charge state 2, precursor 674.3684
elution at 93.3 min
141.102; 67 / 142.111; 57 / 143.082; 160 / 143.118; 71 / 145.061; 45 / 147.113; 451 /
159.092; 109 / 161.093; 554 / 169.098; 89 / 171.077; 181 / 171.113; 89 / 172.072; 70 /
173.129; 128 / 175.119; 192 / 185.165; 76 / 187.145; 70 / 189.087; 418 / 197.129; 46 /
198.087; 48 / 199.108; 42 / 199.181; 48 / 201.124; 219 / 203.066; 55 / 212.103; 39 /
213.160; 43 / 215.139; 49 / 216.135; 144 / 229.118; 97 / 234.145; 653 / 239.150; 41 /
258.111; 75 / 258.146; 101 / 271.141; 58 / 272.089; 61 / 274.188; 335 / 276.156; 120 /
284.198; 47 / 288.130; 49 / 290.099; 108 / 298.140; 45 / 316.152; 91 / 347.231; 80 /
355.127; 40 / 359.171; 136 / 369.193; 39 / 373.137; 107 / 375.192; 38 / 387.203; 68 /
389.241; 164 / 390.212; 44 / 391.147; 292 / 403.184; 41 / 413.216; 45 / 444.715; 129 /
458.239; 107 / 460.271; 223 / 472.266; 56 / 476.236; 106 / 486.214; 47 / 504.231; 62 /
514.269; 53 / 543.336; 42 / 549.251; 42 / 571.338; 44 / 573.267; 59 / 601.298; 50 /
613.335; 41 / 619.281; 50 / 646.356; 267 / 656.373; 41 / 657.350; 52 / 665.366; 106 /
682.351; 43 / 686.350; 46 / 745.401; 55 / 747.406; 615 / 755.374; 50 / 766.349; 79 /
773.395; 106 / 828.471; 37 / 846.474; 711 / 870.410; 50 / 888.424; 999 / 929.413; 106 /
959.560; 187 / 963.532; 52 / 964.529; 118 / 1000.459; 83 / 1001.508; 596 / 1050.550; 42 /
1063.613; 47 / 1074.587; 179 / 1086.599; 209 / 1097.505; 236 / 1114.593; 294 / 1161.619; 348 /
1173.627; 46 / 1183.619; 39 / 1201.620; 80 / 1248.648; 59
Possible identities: {"(ac)-VRDNFVDLISK": "weak"}
Fragment annotation:
m/z 147.113: y1
m/z 216.135: y2-H2O
m/z 234.145: y2
m/z 347.231: y3
m/z 387.203: b6^2
m/z 413.216: b3
m/z 444.715: b7^2
m/z 665.366: precursor-H2O^2
m/z 745.401: a6
m/z 773.395: b6
m/z 870.410: b7-H2O
m/z 888.424: b7
m/z 1001.508: b8
m/z 1050.550: y9
m/z 1086.599: a9
m/z 1114.593: b9
m/z 1173.627: a10
m/z 1183.619: b10-H2O
m/z 1201.620: b10

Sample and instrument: The biological material was derived from Bombyx mori. Conditions of this sample: material: whole animal; time: pupa, day 3 post-pupation; stage: pupa. The enzyme used for digestion was trypsin. Fragmentation was carried out by HCD, with Orbitrap Exploris 480 as the instrument.